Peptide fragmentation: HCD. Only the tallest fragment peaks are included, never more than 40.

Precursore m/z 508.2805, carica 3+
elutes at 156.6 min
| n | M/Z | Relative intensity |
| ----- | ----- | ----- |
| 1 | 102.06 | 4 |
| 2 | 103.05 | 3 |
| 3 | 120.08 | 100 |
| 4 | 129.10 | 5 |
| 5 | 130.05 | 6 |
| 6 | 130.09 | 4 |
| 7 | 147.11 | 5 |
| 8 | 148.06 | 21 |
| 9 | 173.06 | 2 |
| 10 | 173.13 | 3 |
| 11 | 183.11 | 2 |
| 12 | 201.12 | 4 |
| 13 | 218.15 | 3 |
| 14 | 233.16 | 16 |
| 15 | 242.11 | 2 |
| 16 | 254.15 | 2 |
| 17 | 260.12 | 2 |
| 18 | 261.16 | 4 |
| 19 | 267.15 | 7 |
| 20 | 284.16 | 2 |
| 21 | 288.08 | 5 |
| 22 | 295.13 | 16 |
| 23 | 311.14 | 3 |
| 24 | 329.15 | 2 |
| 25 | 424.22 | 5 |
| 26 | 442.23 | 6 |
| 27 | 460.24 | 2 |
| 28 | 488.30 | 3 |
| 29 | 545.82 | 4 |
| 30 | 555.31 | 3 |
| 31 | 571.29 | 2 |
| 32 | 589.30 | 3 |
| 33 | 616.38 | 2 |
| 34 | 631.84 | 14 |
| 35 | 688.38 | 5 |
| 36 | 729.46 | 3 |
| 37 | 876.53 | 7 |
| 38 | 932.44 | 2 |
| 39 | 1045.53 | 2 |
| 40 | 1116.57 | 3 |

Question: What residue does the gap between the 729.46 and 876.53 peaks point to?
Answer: gap=147.07; residue=phenylalanine (F); residue mass=147.07

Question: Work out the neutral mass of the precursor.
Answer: Using (m/z − 1.00728) × 3, the mass is 1521.820 Da.

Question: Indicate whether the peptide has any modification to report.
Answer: The answer is no.

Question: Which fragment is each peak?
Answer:
y1	147.11
y2	218.15
y5	616.38
y6	729.46
y7	876.53
y8 2+	488.30
y9 2+	545.82
y11 2+	631.84
y12 2+	688.38
b2	261.16
y1-H2O	129.10
y1-NH3	130.09
y2-NH3	201.12
a2	233.16
int(GD)	173.06
int(GDD)	288.08
imm(E)	102.06
imm(F)	120.08

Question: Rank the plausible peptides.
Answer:
- FLGDDVFLRELAK [0.99]

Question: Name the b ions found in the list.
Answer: b2.

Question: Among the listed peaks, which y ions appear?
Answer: y1, y2, y5, y6, y7, y8, y9, y11 and y12.

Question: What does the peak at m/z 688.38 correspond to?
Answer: The signal at m/z 688.38 is annotated y12 2+: the last 12 residues (LGDDVFLRELAK), charge 2+.

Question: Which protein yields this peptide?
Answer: Glycogen phosphorylase, liver form (PYGL, P06737), residues 525 to 537.